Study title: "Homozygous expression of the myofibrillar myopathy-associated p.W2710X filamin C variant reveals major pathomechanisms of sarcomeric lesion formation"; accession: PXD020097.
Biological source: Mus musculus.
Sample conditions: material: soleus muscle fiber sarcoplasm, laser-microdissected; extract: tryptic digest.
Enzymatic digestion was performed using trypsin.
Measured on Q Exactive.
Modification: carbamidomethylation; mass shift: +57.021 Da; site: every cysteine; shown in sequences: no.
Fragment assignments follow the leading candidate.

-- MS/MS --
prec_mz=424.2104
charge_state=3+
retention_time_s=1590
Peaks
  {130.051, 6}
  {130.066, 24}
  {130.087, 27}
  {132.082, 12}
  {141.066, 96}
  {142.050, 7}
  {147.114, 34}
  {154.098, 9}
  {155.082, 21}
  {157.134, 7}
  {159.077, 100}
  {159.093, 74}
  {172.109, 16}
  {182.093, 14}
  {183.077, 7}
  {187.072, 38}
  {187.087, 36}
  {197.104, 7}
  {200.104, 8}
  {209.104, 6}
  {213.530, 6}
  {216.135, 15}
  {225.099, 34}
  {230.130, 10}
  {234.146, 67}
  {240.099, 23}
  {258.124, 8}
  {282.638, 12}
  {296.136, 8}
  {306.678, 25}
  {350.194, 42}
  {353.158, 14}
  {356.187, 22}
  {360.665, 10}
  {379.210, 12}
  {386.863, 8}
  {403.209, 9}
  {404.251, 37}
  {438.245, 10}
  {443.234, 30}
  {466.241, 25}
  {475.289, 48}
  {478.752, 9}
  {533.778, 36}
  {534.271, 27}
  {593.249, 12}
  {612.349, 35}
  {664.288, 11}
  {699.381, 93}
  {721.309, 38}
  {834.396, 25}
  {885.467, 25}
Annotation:
y1 +K: 147.114
y2 +S: 234.146
y4 +GI: 404.251
y5 +A: 475.289
y6 +H: 612.349
y6 2+: 306.678
y7 +S: 699.381
y7 2+: 350.194
y8 +W: 885.467
y8 2+: 443.234
y9 2+ +A: 478.752
b2 +GE: 187.072
y1-NH3: 130.087
y2-H2O: 216.135
y10-H2O 2+: 533.778
y10-NH3 2+: 534.271
a2: 159.077
int QA-CO: 172.109
int SH-CO: 197.104
int QA: 200.104
int HA: 209.104
int SH: 225.099
int AW-CO: 230.130
int AW: 258.124
int SHA: 296.136
int SHAG: 353.158
int HAGI: 379.210
imm. W: 159.093
Possible sequences:
- GEQAWSHAGISK | firm, 99%
Mods: none
Formula: C55H83N17O18
Theoretical neutral mass: 1269.6102 Da
Share of listed intensity explained: 66%
Observed mass: 1269.609 Da
Stretches of unproven order: G1-E2, G9-I10